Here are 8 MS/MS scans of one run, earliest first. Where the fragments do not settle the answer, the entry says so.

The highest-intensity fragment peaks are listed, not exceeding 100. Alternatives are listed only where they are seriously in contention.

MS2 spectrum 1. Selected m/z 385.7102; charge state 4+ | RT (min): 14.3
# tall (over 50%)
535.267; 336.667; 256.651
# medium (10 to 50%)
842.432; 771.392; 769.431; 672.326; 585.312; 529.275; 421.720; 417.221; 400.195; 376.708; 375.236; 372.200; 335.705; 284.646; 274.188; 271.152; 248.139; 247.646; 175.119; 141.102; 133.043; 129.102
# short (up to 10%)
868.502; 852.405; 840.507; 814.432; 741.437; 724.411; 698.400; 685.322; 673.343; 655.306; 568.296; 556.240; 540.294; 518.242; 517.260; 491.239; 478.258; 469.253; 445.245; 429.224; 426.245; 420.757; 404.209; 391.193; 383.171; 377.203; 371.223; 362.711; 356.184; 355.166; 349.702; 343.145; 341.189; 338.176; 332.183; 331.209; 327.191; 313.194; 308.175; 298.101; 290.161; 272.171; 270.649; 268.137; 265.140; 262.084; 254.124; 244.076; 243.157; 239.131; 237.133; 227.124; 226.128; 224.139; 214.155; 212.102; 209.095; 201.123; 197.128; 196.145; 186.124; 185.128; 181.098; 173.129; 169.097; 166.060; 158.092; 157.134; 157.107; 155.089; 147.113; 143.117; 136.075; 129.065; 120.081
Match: RNEK[Carbamidomethyl]IAVHC[Carbamidomethyl]TVR [75%]
Fragment assignments:
immonium C(cam) 133.043
y1-H2O+ 157.107
internal IA-CO 157.134
y1-NH3+ 158.092
internal TV-CO 173.129
y1+ 175.119
internal IA 185.128
internal TV 201.123
a2+ 243.157
internal C[Carbamidomethyl]T-H2O 244.076
b2-NH3+ 254.124
internal C[Carbamidomethyl]T 262.084
y4++ 268.137
b2+ 271.152
y2+ 274.188
b4-NH3++ 284.646
internal AVH 308.175
y5++ 336.667
b5-NH3++ 341.189
b5++ 349.702
a3+ 372.200
y3+ 375.236
b6-NH3++ 376.708
b3-NH3+ 383.171
b3+ 400.195
y7++ 421.720
b7-NH3++ 426.245
y8-H2O++ 469.253
y8++ 478.258
y4-H2O+ 517.260
y4-NH3+ 518.242
y4+ 535.267
b4+ 585.312
y5+ 672.326
b5+ 698.400
a6+ 741.437
b6+ 769.431
y6+ 771.392
a7+ 840.507
y7+ 842.432
b7+ 868.502

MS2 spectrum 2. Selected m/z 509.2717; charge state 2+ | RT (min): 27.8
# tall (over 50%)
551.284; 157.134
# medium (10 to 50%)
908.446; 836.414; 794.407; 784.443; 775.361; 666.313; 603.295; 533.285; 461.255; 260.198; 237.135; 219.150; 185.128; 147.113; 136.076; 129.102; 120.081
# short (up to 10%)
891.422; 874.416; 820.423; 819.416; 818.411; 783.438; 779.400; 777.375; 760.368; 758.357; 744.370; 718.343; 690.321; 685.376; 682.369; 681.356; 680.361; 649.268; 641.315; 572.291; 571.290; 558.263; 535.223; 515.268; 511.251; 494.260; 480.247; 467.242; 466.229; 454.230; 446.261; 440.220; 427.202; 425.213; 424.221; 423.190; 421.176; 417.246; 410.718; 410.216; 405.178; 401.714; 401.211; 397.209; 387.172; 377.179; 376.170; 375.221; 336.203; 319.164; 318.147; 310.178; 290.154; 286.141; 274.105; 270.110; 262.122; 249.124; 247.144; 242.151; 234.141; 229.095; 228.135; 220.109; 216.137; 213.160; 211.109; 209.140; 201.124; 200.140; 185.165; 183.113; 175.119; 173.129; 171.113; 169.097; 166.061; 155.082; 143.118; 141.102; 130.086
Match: [Carbamidomethyl]-IGASWGELK [35%]
Fragment assignments:
y1-H2O+ 129.102
y1-NH3+ 130.086
a1+ 143.118
y1+ 147.113
b1+ 171.113
a2+ 200.140
b2+ 228.135
y2+ 260.198
y8++ 424.221
y4+ 446.261
b5+ 572.291
b7+ 758.357

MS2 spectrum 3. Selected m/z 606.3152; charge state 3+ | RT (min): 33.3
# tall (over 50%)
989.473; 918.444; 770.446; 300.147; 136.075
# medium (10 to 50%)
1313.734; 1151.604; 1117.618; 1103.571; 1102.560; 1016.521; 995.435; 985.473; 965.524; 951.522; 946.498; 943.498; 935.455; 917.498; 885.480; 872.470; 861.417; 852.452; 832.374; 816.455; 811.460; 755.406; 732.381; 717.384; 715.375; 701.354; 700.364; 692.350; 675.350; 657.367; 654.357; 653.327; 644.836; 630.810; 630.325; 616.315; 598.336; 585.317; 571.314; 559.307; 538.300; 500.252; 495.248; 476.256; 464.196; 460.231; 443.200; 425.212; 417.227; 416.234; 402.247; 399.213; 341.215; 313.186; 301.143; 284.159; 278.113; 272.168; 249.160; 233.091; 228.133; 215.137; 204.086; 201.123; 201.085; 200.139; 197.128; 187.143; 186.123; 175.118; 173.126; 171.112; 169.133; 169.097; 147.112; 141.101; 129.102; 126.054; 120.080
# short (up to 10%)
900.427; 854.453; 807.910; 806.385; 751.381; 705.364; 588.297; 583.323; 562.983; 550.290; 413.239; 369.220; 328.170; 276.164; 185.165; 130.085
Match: MK[Carbamidomethyl]VAEVLAGEGHLYSR [55%]; [Carbamidomethyl]-MKVAEVLAGEGHLYSR [15%]
Same sequence; the site is what is uncertain.
Fragment assignments (first sequence):
immonium Y 136.075
y1+ 175.118
b5-NH3++ 300.147
internal VLAG 341.215
b3-NH3+ 399.213
internal AEVL 413.239
b3+ 416.234
y3+ 425.212
y9++ 495.248
y4+ 538.300
b5+ 616.315
y5+ 675.350
y13-H2O++ 692.350
y13++ 701.354
b6+ 715.375
y6+ 732.381
y7+ 861.417
y8-H2O+ 900.427
y8+ 918.444
y9+ 989.473
y10+ 1102.560
y10+ iso1 1103.571

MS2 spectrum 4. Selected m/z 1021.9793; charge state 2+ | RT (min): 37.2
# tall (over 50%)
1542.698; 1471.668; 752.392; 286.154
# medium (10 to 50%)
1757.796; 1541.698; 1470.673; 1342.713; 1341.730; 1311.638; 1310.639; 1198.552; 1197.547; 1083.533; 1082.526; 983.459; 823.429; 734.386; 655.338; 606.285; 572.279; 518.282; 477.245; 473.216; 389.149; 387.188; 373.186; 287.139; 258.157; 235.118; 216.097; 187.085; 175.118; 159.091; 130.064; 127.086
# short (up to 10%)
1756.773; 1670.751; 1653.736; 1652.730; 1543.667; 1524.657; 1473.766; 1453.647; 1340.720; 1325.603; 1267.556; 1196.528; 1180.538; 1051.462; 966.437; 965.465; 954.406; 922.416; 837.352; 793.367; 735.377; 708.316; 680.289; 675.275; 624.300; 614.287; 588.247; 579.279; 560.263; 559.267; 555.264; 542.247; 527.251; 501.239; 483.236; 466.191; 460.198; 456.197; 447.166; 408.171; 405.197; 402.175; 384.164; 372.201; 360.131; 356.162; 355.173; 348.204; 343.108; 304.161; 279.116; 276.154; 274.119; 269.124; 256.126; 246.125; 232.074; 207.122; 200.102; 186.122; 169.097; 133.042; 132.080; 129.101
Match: VWSQAC[Carbamidomethyl]LDVC[Carbamidomethyl]APHLEEK isolated at M+1 [99%]
Chemical formula: C88H136N24O28S2 | Backbone bonds with an ion: 14 of 16 | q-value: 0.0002 | Protein match: Xylulose kinase (Xylb, Q3TNA1) | Protein's organism: Mus musculus
Fragment assignments:
y1-H2O+ 129.101
immonium C(cam) 133.042
immonium W 159.091
internal AP 169.097
internal QA 200.102
internal PH-CO 207.122
internal SQ 216.097
internal AC[Carbamidomethyl] 232.074
internal PH 235.118
internal WS-CO 246.125
a2+ 258.157
internal WS 274.119
y2+ 276.154
b2+ 286.154
internal PHL 348.204
b3-H2O+ 355.173
internal QAC[Carbamidomethyl] 360.131
b3+ 373.186
internal WSQ-H2O 384.164
y3-H2O+ 387.188
internal C[Carbamidomethyl]LD 389.149
internal WSQ 402.175
y3+ 405.197
internal SQAC[Carbamidomethyl] 447.166
internal QAC[Carbamidomethyl]L 473.216
internal PHLE 477.245
b4-H2O+ 483.236
b4+ 501.239
y4+ 518.282
b5+ 572.279
internal PHLEE 606.285
y5+ 655.338
y6-H2O+ 734.386
y6+ 752.392
y7+ 823.429
y8-NH3+ 966.437
y8+ 983.459
y9+ 1082.526
y9+ iso1 1083.533
y10-NH3+ 1180.538
y10+ 1197.547
y10+ iso1 1198.552
y11+ 1310.639
y11+ iso1 1311.638
y12-NH3+ 1453.647
y12+ 1470.673
y12+ iso1 1471.668
b13+ 1524.657
y13+ 1541.698
y13+ iso1 1542.698
y14-NH3+ 1652.730
y14-NH3+ iso1 1653.736
y15+ 1756.773

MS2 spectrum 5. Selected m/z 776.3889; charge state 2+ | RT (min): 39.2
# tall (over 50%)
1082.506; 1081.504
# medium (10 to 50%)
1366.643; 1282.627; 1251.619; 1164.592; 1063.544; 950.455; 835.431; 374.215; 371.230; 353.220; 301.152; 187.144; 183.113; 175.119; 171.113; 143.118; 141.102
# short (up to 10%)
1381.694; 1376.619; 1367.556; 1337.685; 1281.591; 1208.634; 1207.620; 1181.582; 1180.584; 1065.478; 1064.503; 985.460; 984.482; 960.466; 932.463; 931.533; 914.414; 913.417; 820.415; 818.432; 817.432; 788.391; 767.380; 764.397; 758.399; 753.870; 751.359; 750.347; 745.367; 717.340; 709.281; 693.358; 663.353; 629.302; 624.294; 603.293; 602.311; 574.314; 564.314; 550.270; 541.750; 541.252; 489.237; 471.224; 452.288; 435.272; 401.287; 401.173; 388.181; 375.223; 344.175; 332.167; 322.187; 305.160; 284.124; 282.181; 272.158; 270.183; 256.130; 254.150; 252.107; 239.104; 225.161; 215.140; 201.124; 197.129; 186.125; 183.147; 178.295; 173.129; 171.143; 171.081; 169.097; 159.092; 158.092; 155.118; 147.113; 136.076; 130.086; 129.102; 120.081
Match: K[Carbamidomethyl]DSTLDAAEEIFR [80%]; [Carbamidomethyl]-KDSTLDAAEEIFR [10%]
Same sequence; the site is what is uncertain.
Protein match: Kynurenine--oxoglutarate transaminase 3 (Kyat3, Q71RI9) | Protein's organism: Mus musculus
Fragment assignments (first sequence):
immonium F 120.081
y1-NH3+ 158.092
y1+ 175.119
b2-NH3+ 284.124
b2+ 301.152
y2-NH3+ 305.160
y2+ 322.187
b3+ 388.181
y3+ 435.272
b4-H2O+ 471.224
b4+ 489.237
y4+ 564.314
b5+ 602.311
y5+ 693.358
b6+ 717.340
y6+ 764.397
parent-H2O++ 767.380
b7+ 788.391
y7-H2O+ 817.432
y7+ 835.431
y8-H2O+ 932.463
y8+ 950.455
y9+ 1063.544
y10+ 1164.592
y11+ 1251.619
y12+ 1366.643

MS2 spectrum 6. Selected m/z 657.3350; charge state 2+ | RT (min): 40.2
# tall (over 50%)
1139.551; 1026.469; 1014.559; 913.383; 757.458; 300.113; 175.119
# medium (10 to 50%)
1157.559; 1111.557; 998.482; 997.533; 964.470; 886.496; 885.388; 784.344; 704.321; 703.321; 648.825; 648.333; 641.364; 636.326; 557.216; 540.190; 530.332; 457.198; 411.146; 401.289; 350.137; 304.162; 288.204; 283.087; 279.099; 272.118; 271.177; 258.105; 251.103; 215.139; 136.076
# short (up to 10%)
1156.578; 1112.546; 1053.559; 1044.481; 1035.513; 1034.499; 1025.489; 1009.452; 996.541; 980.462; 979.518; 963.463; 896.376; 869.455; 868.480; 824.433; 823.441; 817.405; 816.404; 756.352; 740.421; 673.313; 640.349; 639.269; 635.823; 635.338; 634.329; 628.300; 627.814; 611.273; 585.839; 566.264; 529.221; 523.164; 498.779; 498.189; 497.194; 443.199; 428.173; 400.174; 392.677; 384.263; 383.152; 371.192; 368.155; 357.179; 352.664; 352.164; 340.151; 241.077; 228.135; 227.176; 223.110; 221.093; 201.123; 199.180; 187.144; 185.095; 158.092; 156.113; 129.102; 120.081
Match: C[Pyro-carbamidomethyl]RQEVQELLR [90%]
Mass error: -0.2 ppm | Backbone bonds with an ion: 8 of 9 | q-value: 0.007
Fragment assignments:
y1-NH3+ 158.092
y1+ 175.119
internal LL-CO 199.180
internal LL 227.176
internal VQ 228.135
y2-NH3+ 271.177
a2+ 272.118
b2-NH3+ 283.087
y2+ 288.204
b2+ 300.113
internal QEV 357.179
internal QEL 371.192
y3-NH3+ 384.263
b6++ 392.677
a3+ 400.174
y3+ 401.289
b3-NH3+ 411.146
b3+ 428.173
b7++ 457.198
y8-H2O++ 498.779
a4+ 529.221
y4+ 530.332
b4-NH3+ 540.190
b4+ 557.216
y9++ 585.839
y5-NH3+ 641.364
parent-H2O++ 648.333
parent-NH3++ 648.825
a6+ 756.352
y6+ 757.458
b6+ 784.344
y7-H2O+ 868.480
a7+ 885.388
y7+ 886.496
b7+ 913.383
y8-H2O+ 996.541
y8-NH3+ 997.533
a8+ 998.482
b8-NH3+ 1009.452
y8+ 1014.559
b8+ 1026.469
a9+ 1111.557
b9+ 1139.551

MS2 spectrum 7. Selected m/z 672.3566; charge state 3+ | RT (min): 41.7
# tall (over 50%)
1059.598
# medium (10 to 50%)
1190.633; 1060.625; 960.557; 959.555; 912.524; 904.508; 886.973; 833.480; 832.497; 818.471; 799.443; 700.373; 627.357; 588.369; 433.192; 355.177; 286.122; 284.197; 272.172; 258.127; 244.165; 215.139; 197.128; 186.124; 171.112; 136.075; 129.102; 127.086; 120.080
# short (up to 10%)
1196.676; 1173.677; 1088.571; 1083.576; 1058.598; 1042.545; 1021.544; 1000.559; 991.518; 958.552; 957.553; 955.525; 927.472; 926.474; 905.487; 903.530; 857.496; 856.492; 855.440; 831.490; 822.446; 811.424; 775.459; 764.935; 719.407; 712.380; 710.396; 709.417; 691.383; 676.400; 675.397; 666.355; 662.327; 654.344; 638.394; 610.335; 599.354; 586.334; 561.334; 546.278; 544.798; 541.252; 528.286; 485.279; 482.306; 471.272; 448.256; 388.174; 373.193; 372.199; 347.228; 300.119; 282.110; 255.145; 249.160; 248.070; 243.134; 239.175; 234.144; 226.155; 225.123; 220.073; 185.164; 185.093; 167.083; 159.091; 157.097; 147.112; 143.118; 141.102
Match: ELEDFK[Carbamidomethyl]LQHGSILGFPK [70%]
Fragment assignments:
immonium F 120.080
y1-H2O+ 129.102
y1+ 147.112
a2+ 215.139
b2-H2O+ 225.123
y2-H2O+ 226.155
b2+ 243.134
y2+ 244.165
y4+ 448.256
y5+ 561.334
b11-H2O++ 662.327
parent-H2O+++ 666.355
y13++ 764.935
y8+ 818.471
y14++ 822.446
y15++ 886.973
b16-NH3++ 926.474
y9+ 955.525
y10+ 1083.576
y11+ 1196.676

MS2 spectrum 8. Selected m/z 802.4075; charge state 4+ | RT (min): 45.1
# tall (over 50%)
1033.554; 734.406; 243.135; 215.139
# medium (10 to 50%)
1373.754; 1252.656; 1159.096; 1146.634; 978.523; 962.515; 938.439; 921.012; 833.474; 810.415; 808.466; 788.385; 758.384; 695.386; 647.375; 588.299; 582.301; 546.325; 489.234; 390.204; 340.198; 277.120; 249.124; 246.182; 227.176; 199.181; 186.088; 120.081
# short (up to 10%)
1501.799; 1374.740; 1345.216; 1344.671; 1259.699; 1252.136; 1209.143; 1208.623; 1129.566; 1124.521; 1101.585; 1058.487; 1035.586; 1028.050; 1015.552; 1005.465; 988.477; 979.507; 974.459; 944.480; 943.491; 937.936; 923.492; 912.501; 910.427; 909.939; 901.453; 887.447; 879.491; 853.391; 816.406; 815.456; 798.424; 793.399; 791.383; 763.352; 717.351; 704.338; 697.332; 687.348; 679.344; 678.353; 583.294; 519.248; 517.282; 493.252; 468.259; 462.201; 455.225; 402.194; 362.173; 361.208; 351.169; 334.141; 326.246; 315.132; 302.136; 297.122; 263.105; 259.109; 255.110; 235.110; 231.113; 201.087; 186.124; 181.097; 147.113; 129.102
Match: IEFEGQSVDFVDPNKQNLIAEVSTK[Carbamidomethyl]DVK [90%]
Chemical formula: C141H224N36O49 | Mass error: -4.2 ppm | Backbone bonds with an ion: 24 of 27 | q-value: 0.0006 | Protein match: Carbamoyl-phosphate synthase [ammonia], mitochondrial (Cps1, Q8C196) | Protein's organism: Mus musculus
Fragment assignments:
immonium F 120.081
y1-H2O+ 129.102
y1+ 147.113
internal GQ 186.088
internal LI-CO 199.181
internal AE 201.087
a2+ 215.139
internal LI 227.176
internal DF-CO 235.110
b2+ 243.135
y2+ 246.182
internal EF-CO 249.124
internal EF-H2O 259.109
internal DF 263.105
internal EF 277.120
internal SVD 302.136
internal EGQ 315.132
internal FEG 334.141
internal PNK 340.198
y3+ 361.208
internal VDF 362.173
b3+ 390.204
internal DPNK 455.225
internal FEGQ 462.201
internal PNKQ 468.259
internal STK[Carbamidomethyl]D 489.234
y9++ 517.282
b4+ 519.248
y4+ 546.325
internal PNKQN 582.301
y5+ 647.375
internal PNKQNL 695.386
b6+ 704.338
y6+ 734.406
y14++ 815.456
y7+ 833.474
b15++ 853.391
y16-NH3++ 912.501
y16++ 921.012
y8+ 962.515
b17++ 974.459
y17++ 978.523
b9+ 1005.465
y9-H2O+ 1015.552
y18++ 1028.050
y9+ 1033.554
y19++ 1101.585
y10+ 1146.634
y20++ 1159.096
y21++ 1208.623
y22++ 1252.136
y11+ 1259.699
y24++ 1344.671
y12+ 1373.754
y13+ 1501.799

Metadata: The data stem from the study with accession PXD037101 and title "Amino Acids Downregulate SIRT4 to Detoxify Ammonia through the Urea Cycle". Organism(s): Mus musculus. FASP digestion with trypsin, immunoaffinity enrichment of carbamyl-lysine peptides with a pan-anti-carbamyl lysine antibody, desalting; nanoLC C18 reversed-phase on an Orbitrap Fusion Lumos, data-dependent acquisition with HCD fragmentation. Experimental condition: material: liver; extract: carbamyl-lysine peptide immunoenrichment. Proteolysis was carried out with trypsin. Precursors were fragmented using HCD; instrument: Orbitrap Fusion Lumos.